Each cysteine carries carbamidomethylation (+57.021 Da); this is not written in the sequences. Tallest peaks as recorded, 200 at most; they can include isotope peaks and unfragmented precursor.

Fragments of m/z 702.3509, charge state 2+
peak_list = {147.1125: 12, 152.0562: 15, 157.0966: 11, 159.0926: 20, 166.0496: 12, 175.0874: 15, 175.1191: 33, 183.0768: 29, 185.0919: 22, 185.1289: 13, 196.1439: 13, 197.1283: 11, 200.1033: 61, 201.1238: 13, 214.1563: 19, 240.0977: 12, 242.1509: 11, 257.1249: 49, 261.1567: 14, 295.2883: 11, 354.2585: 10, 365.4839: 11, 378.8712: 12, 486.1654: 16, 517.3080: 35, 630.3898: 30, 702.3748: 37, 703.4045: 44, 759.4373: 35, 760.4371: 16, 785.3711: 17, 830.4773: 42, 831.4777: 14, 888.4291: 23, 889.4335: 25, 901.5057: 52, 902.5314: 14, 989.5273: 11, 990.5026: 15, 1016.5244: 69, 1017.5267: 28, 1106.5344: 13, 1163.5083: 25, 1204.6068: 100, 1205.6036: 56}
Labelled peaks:
175.1191,y1
183.0768,b2-NH3
200.1033,b2
214.1563,internal-IQ-CO
240.0977,b3-NH3
242.1509,internal-IQ
257.1249,b3
486.1654,b5-NH3
517.3080,y4
630.3898,y5
759.4373,y6
760.4371,y6 13C
830.4773,y7
831.4777,y7 13C
901.5057,y8
1016.5244,y9
1017.5267,y9 13C
1204.6068,y11
1205.6036,y11 13C
Likeliest peptide: AQGMDAAELIQTR
Conf.: almost certain
PTMs: none
Formula: C57H98N18O21S
Monoisotopic mass: 1402.6875 Da
Precursor error: -0.2 ppm
Intensity explained: 62%
Bonds covered: 9 of 12
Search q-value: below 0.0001
Protein match: DUF1993 domain-containing protein (Rmet_1570, Q1LN23)
Neutral mass: 1402.687 Da
Residues the ladder does not order: A1-Q2, I10-T12

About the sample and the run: The sample was taken from Cupriavidus metallidurans CH34. Sample conditions: medium: Tris-buffered mineral salt medium with sodium gluconate. Proteins were digested with trypsin. Instrument: Orbitrap Exploris 480 (fragmentation by HCD).